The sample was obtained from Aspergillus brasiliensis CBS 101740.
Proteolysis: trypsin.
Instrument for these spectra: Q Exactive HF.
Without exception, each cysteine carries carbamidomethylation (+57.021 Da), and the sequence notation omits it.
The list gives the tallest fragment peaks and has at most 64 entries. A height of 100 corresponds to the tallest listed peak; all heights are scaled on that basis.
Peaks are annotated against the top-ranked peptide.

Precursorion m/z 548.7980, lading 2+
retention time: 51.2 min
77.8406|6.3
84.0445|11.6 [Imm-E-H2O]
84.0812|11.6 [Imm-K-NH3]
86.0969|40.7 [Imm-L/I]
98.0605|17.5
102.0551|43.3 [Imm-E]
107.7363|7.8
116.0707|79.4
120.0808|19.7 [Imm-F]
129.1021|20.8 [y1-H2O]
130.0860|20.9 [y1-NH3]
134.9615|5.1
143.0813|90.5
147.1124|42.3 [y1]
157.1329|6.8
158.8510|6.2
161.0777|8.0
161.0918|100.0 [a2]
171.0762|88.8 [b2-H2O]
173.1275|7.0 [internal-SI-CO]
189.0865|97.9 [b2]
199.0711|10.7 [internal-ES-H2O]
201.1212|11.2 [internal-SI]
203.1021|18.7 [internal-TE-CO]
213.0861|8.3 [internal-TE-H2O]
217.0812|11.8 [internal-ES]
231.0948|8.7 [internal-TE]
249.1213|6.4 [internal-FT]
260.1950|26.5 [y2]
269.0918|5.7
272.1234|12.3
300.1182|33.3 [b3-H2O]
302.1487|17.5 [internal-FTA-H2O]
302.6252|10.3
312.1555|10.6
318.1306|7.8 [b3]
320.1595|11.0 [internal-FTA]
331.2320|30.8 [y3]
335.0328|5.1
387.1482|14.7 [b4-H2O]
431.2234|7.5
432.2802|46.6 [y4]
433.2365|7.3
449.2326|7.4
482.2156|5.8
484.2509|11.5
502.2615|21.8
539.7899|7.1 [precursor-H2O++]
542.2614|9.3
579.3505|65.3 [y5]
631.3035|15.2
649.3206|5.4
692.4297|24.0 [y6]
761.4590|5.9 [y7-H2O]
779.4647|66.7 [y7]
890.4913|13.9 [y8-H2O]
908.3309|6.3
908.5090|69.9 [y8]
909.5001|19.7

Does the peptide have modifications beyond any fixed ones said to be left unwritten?
No, none to report.

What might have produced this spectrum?
#1 STESIFTAIK | 99%